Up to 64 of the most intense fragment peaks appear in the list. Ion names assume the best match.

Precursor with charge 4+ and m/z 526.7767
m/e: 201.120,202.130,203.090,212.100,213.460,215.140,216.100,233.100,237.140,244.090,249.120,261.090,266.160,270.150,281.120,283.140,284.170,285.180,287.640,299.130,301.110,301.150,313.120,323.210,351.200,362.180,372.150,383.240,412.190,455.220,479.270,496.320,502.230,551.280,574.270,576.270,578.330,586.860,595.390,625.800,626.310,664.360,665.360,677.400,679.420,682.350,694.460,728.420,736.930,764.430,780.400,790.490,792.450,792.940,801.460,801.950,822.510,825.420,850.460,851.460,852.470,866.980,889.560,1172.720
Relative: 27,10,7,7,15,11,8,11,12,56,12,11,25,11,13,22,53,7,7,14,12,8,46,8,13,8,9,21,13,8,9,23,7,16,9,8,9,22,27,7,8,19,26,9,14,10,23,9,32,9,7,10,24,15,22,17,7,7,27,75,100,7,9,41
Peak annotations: none made
Likeliest peptide: unassigned

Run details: This sample is of Rattus norvegicus origin. Peptides were produced with trypsin as the protease. Spectra from Q Exactive HF-X.